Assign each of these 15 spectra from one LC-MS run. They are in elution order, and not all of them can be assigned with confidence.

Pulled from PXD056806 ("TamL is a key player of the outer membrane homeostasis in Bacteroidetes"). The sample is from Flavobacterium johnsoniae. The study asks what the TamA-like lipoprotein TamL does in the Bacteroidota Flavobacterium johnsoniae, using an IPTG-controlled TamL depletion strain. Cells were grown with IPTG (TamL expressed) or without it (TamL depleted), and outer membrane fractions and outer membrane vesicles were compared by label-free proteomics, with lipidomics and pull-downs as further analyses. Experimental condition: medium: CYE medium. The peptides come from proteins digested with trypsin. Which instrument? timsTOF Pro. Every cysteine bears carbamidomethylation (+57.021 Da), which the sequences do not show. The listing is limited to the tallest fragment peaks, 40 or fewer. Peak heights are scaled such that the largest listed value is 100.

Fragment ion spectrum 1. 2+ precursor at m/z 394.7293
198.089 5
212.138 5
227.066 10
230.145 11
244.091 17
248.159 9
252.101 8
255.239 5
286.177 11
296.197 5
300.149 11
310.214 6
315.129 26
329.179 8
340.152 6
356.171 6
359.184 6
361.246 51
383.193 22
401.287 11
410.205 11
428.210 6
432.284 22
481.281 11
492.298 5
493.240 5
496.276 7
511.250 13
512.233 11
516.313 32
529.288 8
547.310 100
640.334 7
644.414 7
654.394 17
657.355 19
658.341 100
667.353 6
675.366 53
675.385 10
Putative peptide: LQDALTK (confidence 95%)
Elemental formula: C34H61N9O12
Monoisotopic mass: 787.4440 Da
Precursor error: +0.1 ppm
Residues whose order the peaks leave open: T6-K7
Peak assignments:
| m/z | ion |
|---|---|
| 244.091 | internal-QD |
| 248.159 | y2 |
| 286.177 | internal-ALT |
| 315.129 | internal-QDA |
| 329.179 | a3 |
| 340.152 | b3-NH3 |
| 361.246 | y3 |
| 410.205 | b4-H2O |
| 428.210 | b4 |
| 432.284 | y4 |
| 529.288 | y5-H2O |
| 547.310 | y5 |
| 657.355 | y6-H2O |
| 658.341 | y6-NH3 |
| 675.366 | y6 |

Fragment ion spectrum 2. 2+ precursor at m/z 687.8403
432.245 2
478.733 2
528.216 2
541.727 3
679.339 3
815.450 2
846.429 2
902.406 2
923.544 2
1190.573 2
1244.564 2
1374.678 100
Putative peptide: LAQSEREEAWR (confidence 60%); alternatively something else (confidence 40%)
Peak assignments:
| m/z | ion |
|---|---|
| 679.339 | precursor-NH3++ |
| 846.429 | y6 |
| 1190.573 | y9 |
| 1244.564 | y10-NH3 |
| 1374.678 | precursor |

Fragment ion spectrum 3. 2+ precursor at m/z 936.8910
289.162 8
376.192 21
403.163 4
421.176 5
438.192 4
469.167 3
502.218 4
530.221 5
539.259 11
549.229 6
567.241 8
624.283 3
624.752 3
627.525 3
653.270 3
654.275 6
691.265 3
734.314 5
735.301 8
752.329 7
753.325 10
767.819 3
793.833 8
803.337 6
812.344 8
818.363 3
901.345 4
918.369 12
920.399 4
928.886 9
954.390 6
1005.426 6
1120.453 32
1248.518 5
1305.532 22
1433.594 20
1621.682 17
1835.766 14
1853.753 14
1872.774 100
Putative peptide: unidentified

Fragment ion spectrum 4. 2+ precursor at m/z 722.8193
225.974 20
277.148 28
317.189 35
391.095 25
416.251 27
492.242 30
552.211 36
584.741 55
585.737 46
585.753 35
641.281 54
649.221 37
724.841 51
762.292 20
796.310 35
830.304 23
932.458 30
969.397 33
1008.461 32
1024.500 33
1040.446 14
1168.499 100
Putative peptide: none found

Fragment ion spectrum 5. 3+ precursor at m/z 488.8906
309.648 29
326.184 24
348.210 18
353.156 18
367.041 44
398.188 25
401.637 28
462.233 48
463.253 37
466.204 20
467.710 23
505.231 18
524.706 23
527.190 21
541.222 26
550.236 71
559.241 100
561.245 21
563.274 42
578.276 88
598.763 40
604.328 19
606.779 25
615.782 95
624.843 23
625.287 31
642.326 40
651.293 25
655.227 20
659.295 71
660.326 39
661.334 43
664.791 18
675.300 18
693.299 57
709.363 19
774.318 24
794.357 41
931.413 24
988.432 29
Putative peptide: unidentified

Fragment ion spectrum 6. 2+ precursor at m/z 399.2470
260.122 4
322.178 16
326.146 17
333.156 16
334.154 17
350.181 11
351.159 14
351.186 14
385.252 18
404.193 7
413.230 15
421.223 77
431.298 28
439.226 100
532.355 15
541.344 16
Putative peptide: no reliable match

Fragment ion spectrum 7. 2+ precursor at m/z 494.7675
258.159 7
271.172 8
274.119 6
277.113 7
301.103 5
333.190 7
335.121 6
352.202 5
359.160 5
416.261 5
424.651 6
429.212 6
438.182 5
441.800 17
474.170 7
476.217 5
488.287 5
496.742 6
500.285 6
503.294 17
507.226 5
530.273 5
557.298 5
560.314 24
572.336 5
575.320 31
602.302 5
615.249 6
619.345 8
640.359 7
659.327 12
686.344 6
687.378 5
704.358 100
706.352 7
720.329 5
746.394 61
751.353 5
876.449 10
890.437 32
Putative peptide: IEWGSQIR (confidence 80%); alternatively something else (confidence 20%)
Peak assignments:
| m/z | ion |
|---|---|
| 416.261 | y3 |
| 429.212 | b3 |
| 503.294 | y4 |
| 560.314 | y5 |
| 746.394 | y6 |

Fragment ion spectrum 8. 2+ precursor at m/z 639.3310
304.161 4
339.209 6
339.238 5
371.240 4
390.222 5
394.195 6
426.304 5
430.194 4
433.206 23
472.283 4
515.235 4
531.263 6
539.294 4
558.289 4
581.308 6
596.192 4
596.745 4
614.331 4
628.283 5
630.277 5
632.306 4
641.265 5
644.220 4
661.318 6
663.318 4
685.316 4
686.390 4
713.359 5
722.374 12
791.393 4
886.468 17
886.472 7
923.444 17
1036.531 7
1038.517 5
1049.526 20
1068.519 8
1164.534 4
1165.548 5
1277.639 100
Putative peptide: unidentified

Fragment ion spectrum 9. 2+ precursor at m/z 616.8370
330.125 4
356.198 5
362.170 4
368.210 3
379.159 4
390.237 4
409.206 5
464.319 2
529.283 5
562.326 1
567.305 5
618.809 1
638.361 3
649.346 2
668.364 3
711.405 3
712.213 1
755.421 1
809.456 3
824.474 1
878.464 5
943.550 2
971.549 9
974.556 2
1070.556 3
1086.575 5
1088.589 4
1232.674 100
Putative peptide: none found

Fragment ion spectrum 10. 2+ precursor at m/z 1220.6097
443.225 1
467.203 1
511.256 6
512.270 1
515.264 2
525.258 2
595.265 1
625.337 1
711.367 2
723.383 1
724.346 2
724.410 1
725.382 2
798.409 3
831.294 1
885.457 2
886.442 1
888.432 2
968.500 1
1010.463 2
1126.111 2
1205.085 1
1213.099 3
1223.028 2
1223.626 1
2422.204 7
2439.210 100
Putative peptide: none found

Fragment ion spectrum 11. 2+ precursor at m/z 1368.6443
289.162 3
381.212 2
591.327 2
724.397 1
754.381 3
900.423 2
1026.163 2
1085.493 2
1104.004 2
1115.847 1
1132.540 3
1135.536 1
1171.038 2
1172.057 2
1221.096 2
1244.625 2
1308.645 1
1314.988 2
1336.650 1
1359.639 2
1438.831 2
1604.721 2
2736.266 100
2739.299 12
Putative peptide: unassigned

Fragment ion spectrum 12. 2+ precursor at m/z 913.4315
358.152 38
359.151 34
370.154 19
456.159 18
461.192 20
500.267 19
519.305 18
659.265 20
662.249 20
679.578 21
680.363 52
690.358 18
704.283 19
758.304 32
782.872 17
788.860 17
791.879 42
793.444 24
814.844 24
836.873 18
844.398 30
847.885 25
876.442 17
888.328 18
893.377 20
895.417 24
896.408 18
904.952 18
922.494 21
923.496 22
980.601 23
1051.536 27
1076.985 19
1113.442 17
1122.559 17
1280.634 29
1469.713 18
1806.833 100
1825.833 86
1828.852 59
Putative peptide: none found
Seems to contain ions of: GWNMGGTAQELYEAGIK (2+), giving b3 358.152, y6 680.363, b7 704.283, y7 793.444, y8 922.494

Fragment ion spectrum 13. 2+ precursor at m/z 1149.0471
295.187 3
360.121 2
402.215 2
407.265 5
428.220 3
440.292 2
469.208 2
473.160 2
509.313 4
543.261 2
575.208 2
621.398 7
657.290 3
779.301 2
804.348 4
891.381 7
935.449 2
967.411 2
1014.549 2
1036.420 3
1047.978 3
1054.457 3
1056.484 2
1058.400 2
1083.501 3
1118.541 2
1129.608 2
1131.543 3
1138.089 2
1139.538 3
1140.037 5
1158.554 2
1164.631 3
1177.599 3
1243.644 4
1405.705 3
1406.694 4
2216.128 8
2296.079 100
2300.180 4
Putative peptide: unassigned

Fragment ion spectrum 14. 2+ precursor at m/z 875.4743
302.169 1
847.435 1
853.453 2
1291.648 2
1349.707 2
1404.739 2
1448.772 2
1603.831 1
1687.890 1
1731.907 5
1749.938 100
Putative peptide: LTSTDTKETISNLAQK (confidence 85%); alternatively something else (confidence 15%)
Elemental formula: C73H128N20O29
Monoisotopic mass: 1748.9156 Da
Precursor error: +10.5 ppm
Residues whose order the peaks leave open: L1-S3, T4-N12, A14-Q15
Peak assignments:
| m/z | ion |
|---|---|
| 1291.648 | b12 |
| 1404.739 | b13 |
| 1448.772 | y13 |
| 1603.831 | b15 |
| 1749.938 | precursor |

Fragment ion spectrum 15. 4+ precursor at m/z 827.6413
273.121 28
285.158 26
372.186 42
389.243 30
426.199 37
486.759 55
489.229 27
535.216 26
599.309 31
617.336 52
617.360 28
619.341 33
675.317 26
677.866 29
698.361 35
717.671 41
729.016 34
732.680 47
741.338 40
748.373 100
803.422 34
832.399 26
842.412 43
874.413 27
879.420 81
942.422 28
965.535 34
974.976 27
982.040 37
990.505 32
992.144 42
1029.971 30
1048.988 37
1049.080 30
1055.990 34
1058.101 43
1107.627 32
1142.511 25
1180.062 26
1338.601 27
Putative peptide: unassigned